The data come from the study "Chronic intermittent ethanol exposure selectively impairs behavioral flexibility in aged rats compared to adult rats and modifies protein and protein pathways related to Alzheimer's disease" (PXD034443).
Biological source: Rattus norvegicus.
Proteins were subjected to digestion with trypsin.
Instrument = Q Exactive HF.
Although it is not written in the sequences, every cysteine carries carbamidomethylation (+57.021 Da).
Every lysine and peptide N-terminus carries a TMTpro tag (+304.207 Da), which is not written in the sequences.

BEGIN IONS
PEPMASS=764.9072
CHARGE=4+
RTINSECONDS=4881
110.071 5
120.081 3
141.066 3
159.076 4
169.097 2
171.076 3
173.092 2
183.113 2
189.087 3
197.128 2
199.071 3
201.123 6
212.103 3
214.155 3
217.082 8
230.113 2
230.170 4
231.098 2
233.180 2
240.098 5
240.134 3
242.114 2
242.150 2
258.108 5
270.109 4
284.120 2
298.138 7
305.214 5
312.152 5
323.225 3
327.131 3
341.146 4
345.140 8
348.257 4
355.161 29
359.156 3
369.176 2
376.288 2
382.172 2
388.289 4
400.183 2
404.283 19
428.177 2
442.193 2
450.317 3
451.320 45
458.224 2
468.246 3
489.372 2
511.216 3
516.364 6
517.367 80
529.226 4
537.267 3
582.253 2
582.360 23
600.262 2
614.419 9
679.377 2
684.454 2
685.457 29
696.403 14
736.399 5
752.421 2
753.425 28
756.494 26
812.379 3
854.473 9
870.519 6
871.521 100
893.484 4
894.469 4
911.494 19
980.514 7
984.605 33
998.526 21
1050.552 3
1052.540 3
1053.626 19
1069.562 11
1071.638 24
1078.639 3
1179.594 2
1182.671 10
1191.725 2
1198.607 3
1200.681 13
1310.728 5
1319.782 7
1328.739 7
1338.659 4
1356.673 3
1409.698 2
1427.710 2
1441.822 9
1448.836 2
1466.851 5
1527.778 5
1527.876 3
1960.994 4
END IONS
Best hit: VIPAADLSEQISTAGTEASGTGNMK
Confidence: 99%
Chemical formula: C117[13C]14H220N30[15N]4O46S; Calculated monoisotopic mass: 3055.5993 Da; Mass error: +0.1 ppm; Intensity explained: 84%; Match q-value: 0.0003; Measured neutral mass: 3055.600 Da; Stretches of unproven order: S12-T13, G15-T16
Annotation: {"y1": 451.320, "y2": 582.360, "y3": 696.403, "y4": 753.425, "y5": 854.473, "y6": 911.494, "y7": 998.526, "y8": 1069.562, "y9": 1198.607, "y11": 1356.673, "y12": 1427.710, "b1": 404.283, "b2": 517.367, "b3": 614.419, "b4": 685.457, "b5": 756.494, "b6": 871.521, "b7": 984.605, "b8": 1071.638, "b9": 1200.681, "b10": 1328.739, "b11": 1441.822, "y3-17": 679.377, "y4-17": 736.399, "y6-18": 893.484, "y6-17": 894.469, "y7-18": 980.514, "y8-17": 1052.540, "y11-18": 1338.659, "y12-18": 1409.698, "b8-18": 1053.626, "b9-18": 1182.671, "b10-18": 1310.728, "a1": 376.288, "a2": 489.372, "int(GT-18)": 141.066, "int(GT)": 159.076, "int(PA)": 169.097, "int(ST-18)": 171.076, "int(TA)": 173.092, "int(LS-18)": 183.113, "int(ST)": 189.087, "int(SE-18)": 199.071, "int(LS)": 201.123, "int(TAG-18)": 212.103, "int(QI-28)": 214.155, "int(SE)": 217.082, "int(TAG)": 230.113, "int(TE)": 231.098, "int(EQ-18)": 240.098, "int(PAA)": 240.134, "int(QI)": 242.150, "int(EQ)": 258.108, "int(SEQ-18)": 327.131, "int(SEQ)": 345.140, "int(PAAD)": 355.161, "int(AGTE)": 359.156, "int(LSEQ)": 458.224, "int(PAADL)": 468.246, "tag ion": 305.214}